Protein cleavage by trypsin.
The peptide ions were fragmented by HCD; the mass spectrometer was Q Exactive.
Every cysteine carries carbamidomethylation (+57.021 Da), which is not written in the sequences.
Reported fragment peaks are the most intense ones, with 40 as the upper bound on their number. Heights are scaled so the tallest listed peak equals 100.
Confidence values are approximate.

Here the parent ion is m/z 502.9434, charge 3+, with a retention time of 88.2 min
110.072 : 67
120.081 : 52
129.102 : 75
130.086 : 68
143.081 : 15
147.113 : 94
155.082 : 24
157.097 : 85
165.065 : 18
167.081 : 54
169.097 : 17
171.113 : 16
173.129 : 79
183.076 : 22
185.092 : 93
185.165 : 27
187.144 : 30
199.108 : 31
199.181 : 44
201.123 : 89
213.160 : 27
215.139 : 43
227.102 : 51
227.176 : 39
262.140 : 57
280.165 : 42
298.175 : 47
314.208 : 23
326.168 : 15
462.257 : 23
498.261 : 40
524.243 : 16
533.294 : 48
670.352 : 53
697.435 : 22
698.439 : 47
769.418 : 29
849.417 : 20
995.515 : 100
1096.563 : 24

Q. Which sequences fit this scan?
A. PSLLTPEVHASLDK, probability 99%

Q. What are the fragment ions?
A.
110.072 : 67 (immonium H)
120.081 : 52 (unknown)
129.102 : 75 (y1-H2O)
130.086 : 68 (y1-NH3)
143.081 : 15 (unknown)
147.113 : 94 (y1)
155.082 : 24 (unknown)
157.097 : 85 (a2)
165.065 : 18 (unknown)
167.081 : 54 (b2-H2O)
169.097 : 17 (unknown)
171.113 : 16 (int(TP-CO))
173.129 : 79 (int(SL-CO))
183.076 : 22 (unknown)
185.092 : 93 (b2)
185.165 : 27 (unknown)
187.144 : 30 (int(LT-CO))
199.108 : 31 (int(TP))
199.181 : 44 (int(LL-CO))
201.123 : 89 (int(SL))
213.160 : 27 (unknown)
215.139 : 43 (int(LT))
227.102 : 51 (int(PE))
227.176 : 39 (int(LL))
262.140 : 57 (y2)
280.165 : 42 (b3-H2O)
298.175 : 47 (b3)
314.208 : 23 (int(SLL))
326.168 : 15 (unknown)
462.257 : 23 (y4)
498.261 : 40 (y9²⁺)
524.243 : 16 (unknown)
533.294 : 48 (y5)
670.352 : 53 (y6)
697.435 : 22 (unknown)
698.439 : 47 (unknown)
769.418 : 29 (y7)
849.417 : 20 (unknown)
995.515 : 100 (y9)
1096.563 : 24 (y10)

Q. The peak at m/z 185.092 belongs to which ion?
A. It is b2 at m/z 185.092: the first 2 residues (PS), charge 1+.